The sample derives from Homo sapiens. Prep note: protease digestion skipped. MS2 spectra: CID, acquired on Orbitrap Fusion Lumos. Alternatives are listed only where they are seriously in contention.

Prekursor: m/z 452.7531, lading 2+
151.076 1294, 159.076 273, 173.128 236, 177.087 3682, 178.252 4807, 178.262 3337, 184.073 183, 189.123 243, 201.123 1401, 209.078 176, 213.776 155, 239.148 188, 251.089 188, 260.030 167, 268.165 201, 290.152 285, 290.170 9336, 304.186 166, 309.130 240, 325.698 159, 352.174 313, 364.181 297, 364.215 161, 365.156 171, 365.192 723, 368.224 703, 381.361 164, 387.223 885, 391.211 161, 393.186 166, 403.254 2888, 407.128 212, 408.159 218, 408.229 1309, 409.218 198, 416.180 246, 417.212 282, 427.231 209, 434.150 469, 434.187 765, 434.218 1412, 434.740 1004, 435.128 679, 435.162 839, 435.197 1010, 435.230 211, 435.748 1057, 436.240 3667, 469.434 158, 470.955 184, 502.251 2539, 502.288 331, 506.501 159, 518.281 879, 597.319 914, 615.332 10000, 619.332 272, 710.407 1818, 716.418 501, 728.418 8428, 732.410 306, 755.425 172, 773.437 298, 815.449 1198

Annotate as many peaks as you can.
159.076 (y2-H2O), 173.128 (IS-CO internal), 177.087 (y2), 201.123 (IS internal), 268.165 (b3-H2O), 290.170 (y3), 387.223 (b4), 403.254 (y4), 502.251 (b5), 518.281 (y5), 597.319 (b6-H2O), 615.332 (b6), 619.332 (y6), 710.407 (b7-H2O), 728.418 (b7), 732.410 (y7), 815.449 (b8)

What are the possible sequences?
* ATITDIISA [99%]

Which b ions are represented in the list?
b4, b5, b6, b7 and b8.